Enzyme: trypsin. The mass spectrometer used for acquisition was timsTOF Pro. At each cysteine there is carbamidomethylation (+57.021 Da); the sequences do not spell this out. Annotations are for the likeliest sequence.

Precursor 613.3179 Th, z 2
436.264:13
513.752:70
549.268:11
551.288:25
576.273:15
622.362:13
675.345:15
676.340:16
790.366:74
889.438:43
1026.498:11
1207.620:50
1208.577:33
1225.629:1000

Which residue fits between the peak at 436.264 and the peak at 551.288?
With a residue mass of 115.027, aspartate (D) matches the gap of 115.024.

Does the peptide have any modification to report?
No reportable modification.

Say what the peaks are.
576.273 is y5, 675.345 is y6 +V, 790.366 is y7 +D, 889.438 is y8 +V, 1026.498 is y9 +H, 513.752 is y9(2+), 549.268 is y10(2+) +A, 436.264 is b4, 551.288 is b5 +D, 1225.629 is parent

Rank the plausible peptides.
KAHVDVASQDR
ID confidence: 99%

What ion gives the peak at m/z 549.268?
m/z 549.268 is due to y10(2+), that is, the last 10 residues (AHVDVASQDR), charge 2+.

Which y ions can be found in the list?
y5, y6, y7, y8, y9 and y10.